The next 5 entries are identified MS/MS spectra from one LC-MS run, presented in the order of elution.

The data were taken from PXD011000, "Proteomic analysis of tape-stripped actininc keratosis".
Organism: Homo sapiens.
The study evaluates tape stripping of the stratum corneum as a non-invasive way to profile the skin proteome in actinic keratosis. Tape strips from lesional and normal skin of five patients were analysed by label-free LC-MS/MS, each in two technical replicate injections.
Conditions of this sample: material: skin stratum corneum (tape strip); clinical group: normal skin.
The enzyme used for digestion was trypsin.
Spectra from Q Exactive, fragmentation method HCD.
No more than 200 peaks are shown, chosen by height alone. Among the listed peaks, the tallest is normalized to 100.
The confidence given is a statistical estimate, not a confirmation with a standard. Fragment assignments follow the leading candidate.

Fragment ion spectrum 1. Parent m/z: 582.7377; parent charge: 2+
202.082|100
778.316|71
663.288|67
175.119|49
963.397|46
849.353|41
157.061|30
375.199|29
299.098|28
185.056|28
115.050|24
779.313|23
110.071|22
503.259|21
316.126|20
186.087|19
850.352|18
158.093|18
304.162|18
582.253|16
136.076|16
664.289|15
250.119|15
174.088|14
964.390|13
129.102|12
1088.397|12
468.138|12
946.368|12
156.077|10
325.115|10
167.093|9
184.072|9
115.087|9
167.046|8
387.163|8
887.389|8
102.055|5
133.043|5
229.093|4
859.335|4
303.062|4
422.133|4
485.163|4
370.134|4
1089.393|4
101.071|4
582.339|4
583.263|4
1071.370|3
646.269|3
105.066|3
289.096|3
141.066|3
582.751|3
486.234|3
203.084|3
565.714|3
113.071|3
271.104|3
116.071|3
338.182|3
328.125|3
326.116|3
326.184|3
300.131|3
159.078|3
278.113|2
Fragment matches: 175.12 [y1] | 304.16 [y2] | 375.20 [y3] | 503.26 [y4] | 663.29 [y5] | 778.32 [y6] | 849.35 [y7] | 963.40 [y8] | 202.08 [b2] | 316.13 [b3] | 387.16 [b4] | 158.09 [y1-NH3] | 486.23 [y4-NH3] | 946.37 [y8-NH3] | 184.07 [b2-H2O] | 185.06 [b2-NH3] | 299.10 [b3-NH3] | 370.13 [b4-NH3] | 485.16 [b5-NH3] | 174.09 [a2] | 186.09 [int. NA] | 229.09 [int. NN] | 289.10 [int. C(cam)Q] | 300.13 [int. NNA] | 101.07 [imm(Q)] | 102.06 [imm(E)] | 133.04 [imm(C(cam))] | 203.08 [b2 isotope] | 664.29 [y5 isotope] | 779.31 [y6 isotope] | 850.35 [y7 isotope]
Plausible peptides:
  SNNADC(cam)QAER: almost certain, 99%

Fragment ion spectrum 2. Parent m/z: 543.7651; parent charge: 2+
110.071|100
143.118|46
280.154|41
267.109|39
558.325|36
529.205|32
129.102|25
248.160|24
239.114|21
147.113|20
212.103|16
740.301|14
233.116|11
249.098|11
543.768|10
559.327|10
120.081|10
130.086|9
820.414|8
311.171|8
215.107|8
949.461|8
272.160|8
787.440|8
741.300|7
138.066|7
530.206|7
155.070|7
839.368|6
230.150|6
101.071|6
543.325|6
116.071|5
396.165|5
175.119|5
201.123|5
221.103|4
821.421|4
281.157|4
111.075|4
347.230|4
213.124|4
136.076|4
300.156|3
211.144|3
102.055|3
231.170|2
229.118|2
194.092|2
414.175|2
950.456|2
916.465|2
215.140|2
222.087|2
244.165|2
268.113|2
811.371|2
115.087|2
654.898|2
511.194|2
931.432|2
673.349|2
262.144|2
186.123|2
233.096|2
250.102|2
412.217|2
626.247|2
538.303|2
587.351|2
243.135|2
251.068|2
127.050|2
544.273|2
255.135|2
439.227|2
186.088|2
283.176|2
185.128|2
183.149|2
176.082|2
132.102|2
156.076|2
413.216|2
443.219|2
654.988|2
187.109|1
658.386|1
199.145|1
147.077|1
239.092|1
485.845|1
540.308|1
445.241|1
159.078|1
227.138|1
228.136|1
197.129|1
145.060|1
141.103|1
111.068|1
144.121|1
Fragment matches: 147.11 [y1] | 248.16 [y2] | 347.23 [y3] | 558.33 [y5] | 673.35 [y6] | 820.41 [y7] | 949.46 [y8] | 267.11 [b2] | 414.18 [b3] | 529.21 [b4] | 740.30 [b6] | 839.37 [b7] | 129.10 [y1-H2O] | 130.09 [y1-NH3] | 230.15 [y2-H2O] | 540.31 [y5-H2O] | 249.10 [b2-H2O] | 396.17 [b3-H2O] | 511.19 [b4-H2O] | 239.11 [a2] | 811.37 [a7] | 543.77 [precursor 2+] | 201.12 [int. VT] | 212.10 [int. PN] | 311.17 [int. PNV] | 412.22 [int. PNVT] | 102.06 [imm(E)] | 110.07 [imm(H)] | 120.08 [imm(F)] | 111.08 [imm(H) isotope] | 250.10 [b2-H2O isotope] | 268.11 [b2 isotope] | 530.21 [b4 isotope] | 544.27 [precursor 2+ isotope] | 559.33 [y5 isotope] | 741.30 [b6 isotope] | 821.42 [y7 isotope] | 950.46 [y8 isotope]
Plausible peptides:
  HEFDPNVTK: almost certain, 99%

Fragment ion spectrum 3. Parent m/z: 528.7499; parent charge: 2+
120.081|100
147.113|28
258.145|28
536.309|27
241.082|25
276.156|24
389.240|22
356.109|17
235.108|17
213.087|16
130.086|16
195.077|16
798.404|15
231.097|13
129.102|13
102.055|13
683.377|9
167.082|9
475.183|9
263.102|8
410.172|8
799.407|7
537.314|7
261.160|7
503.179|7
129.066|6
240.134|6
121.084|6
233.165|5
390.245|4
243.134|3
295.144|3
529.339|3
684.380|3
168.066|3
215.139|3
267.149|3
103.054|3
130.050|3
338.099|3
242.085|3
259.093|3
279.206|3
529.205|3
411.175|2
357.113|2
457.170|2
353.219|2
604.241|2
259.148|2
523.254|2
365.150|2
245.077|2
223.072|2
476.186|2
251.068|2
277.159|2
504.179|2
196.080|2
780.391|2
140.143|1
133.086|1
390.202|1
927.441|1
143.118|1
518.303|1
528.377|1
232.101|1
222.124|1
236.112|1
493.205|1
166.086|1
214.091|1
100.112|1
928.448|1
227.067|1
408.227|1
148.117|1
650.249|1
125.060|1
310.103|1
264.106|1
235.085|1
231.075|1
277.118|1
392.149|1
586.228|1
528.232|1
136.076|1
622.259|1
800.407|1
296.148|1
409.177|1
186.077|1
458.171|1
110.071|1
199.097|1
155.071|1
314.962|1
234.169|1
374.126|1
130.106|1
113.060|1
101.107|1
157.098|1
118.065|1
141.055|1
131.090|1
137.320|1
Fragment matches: 147.11 [y1] | 276.16 [y2] | 389.24 [y3] | 536.31 [y4] | 683.38 [y5] | 798.40 [y6] | 927.44 [y7] | 259.09 [b2] | 129.10 [y1-H2O] | 130.09 [y1-NH3] | 258.15 [y2-H2O] | 518.30 [y4-H2O] | 780.39 [y6-H2O] | 241.08 [b2-H2O] | 356.11 [b3-H2O] | 503.18 [b4-H2O] | 650.25 [b5-H2O] | 102.06 [a1] | 231.10 [a2] | 215.14 [int. LE-CO] | 227.07 [int. ED-H2O] | 233.17 [int. FL-CO] | 235.11 [int. DF-CO] | 243.13 [int. LE] | 245.08 [int. ED] | 261.16 [int. FL] | 263.10 [int. DF] | 267.15 [int. FF-CO] | 295.14 [int. FF] | 390.20 [int. FLE] | 392.15 [int. EDF] | 408.23 [int. FFL] | 410.17 [int. DFF] | 523.25 [int. DFFL] | 101.11 [imm(K)] | 120.08 [imm(F)] | 121.08 [imm(F) isotope] | 130.11 [y1-H2O isotope] | 131.09 [y1-NH3 isotope] | 148.12 [y1 isotope] | 232.10 [a2 isotope] | 234.17 [int. FL-CO isotope] | 236.11 [int. DF-CO isotope] | 242.09 [b2-H2O isotope] | 259.15 [y2-H2O isotope] | 264.11 [int. DF isotope] | 277.16 [y2 isotope] | 296.15 [int. FF isotope] | 357.11 [b3-H2O isotope] | 390.25 [y3 isotope] | 411.18 [int. DFF isotope] | 504.18 [b4-H2O isotope] | 537.31 [y4 isotope] | 684.38 [y5 isotope] | 799.41 [y6 isotope] | 800.41 [y6 2nd isotope] | 928.45 [y7 isotope]
Plausible peptides:
  EEDFFLEK: almost certain, 99%

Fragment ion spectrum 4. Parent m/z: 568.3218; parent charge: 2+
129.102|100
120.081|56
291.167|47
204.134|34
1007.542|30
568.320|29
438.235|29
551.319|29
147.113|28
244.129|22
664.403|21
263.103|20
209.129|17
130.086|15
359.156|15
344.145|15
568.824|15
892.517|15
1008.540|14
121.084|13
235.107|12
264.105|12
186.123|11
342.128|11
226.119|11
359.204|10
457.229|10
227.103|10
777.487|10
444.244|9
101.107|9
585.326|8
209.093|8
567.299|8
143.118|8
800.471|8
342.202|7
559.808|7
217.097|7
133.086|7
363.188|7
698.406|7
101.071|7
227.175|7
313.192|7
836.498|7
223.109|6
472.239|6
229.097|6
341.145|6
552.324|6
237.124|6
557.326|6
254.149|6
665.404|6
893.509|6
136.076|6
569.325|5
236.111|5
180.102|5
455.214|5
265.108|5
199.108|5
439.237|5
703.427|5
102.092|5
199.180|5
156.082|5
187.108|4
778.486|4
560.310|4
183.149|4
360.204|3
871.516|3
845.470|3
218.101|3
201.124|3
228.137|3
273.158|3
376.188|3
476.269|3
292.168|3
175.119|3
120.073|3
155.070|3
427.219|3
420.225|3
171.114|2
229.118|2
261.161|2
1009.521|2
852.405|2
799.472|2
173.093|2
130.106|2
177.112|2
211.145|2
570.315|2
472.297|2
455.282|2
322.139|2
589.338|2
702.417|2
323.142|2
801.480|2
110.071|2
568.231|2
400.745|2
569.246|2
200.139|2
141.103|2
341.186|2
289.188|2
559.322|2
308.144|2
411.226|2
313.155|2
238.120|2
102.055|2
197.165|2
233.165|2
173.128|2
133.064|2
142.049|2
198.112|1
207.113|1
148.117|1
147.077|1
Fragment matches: 147.11 [y1] | 204.13 [y2] | 291.17 [y3] | 438.24 [y4] | 551.32 [y5] | 664.40 [y6] | 777.49 [y7] | 892.52 [y8] | 1007.54 [y9] | 244.13 [b2] | 359.16 [b3] | 472.24 [b4] | 585.33 [b5] | 698.41 [b6] | 845.47 [b7] | 129.10 [y1-H2O] | 130.09 [y1-NH3] | 186.12 [y2-H2O] | 187.11 [y2-NH3] | 273.16 [y3-H2O] | 420.23 [y4-H2O] | 226.12 [b2-H2O] | 227.10 [b2-NH3] | 341.15 [b3-H2O] | 342.13 [b3-NH3] | 455.21 [b4-NH3] | 101.11 [a1] | 444.24 [a4] | 557.33 [a5] | 559.32 [precursor-H2O 2+] | 559.81 [precursor-NH3 2+] | 568.32 [precursor 2+] | 199.18 [int. II-CO] | 201.12 [int. DI-CO] | 207.11 [int. FS-CO] | 217.10 [int. FS-H2O] | 227.18 [int. II] | 229.12 [int. DI] | 233.17 [int. LF-CO] | 235.11 [int. FS] | 261.16 [int. LF] | 342.20 [int. DII] | 344.15 [int. DDI] | 457.23 [int. DDII] | 120.08 [imm(F)] | 121.08 [imm(F) isotope] | 130.11 [y1-H2O isotope] | 148.12 [y1 isotope] | 292.17 [y3 isotope] | 439.24 [y4 isotope] | 552.32 [y5 isotope] | 560.31 [precursor-NH3 2+ isotope] | 568.82 [precursor 2+ isotope] | 569.33 [precursor 2+ 2nd isotope] | 665.40 [y6 isotope] | 778.49 [y7 isotope] | 1008.54 [y9 isotope]
Plausible peptides:
  KDDIILFSGK: almost certain, 99%

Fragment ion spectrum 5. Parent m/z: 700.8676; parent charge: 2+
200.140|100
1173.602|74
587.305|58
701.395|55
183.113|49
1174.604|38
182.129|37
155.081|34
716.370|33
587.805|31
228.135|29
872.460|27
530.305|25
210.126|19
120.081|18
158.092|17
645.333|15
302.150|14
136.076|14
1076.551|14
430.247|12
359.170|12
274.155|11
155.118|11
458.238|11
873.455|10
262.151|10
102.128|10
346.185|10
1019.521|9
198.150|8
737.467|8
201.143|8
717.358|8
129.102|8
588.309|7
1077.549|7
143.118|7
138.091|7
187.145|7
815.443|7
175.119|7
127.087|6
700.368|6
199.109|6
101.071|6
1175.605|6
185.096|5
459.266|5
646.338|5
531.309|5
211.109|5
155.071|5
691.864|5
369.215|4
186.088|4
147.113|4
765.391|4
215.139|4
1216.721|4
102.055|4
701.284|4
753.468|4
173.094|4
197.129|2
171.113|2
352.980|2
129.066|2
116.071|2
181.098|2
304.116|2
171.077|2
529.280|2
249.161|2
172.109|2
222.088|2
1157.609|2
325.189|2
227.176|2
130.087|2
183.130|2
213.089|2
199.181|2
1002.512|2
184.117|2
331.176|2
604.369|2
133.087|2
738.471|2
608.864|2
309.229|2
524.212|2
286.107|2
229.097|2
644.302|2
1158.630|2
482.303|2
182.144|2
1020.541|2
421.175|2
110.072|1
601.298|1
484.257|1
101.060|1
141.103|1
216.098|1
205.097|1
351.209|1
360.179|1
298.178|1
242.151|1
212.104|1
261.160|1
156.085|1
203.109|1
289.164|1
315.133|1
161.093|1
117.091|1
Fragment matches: 175.12 [y1] | 289.16 [y2] | 346.19 [y3] | 459.27 [y4] | 530.31 [y5] | 645.33 [y6] | 716.37 [y7] | 815.44 [y8] | 872.46 [y9] | 1019.52 [y10] | 1076.55 [y11] | 1173.60 [y12] | 587.31 [y12 2+] | 228.14 [b2] | 325.19 [b3] | 529.28 [b5] | 158.09 [y1-NH3] | 210.13 [b2-H2O] | 211.11 [b2-NH3] | 101.07 [a1] | 200.14 [a2] | 691.86 [precursor-H2O 2+] | 127.09 [int. PG-CO] | 143.12 [int. VA-CO] | 155.08 [int. PG] | 171.11 [int. VA] | 197.13 [int. VP] | 205.10 [int. GF] | 242.15 [int. ALG] | 302.15 [int. PGF] | 359.17 [int. PGFG] | 458.24 [int. PGFGV] | 120.08 [imm(F)] | 156.09 [int. PG isotope] | 201.14 [a2 isotope] | 531.31 [y5 isotope] | 587.81 [y12 2+ isotope] | 588.31 [y12 2+ 2nd isotope] | 646.34 [y6 isotope] | 1077.55 [y11 isotope] | 1174.60 [y12 isotope] | 1175.61 [y12 2nd isotope]
Plausible peptides:
  QVPGFGVADALGNR: almost certain, 98%